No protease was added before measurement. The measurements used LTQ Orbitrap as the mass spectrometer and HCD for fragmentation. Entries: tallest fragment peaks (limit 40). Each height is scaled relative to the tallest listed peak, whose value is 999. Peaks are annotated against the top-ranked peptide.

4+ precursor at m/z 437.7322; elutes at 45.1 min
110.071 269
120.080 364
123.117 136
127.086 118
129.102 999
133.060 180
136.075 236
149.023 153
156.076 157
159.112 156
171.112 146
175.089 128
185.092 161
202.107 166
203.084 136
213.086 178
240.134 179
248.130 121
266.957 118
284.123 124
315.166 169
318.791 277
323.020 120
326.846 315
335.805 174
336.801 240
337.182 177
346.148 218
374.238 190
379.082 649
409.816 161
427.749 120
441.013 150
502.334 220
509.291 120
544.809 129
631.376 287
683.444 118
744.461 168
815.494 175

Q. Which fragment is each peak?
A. 133.060: y1, 171.112: a2, 374.238: y3, 502.334: y4, 509.291: y9++, 544.809: y10++, 631.376: y5, 744.461: y6, 815.494: y7

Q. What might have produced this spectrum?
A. TPDAM(+15.99)KAAMALEKKLN
Confidence: 0.95

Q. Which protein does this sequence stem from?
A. Ferritin light chain (FTL, P02792), residues 93 to 108.

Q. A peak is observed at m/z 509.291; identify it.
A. The ion y9++ accounts for m/z 509.291: the last 9 residues (AMALEKKLN), charge 2+.

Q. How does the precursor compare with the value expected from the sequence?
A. With a calculated m/z of 437.7325, the error comes to -0.6 ppm.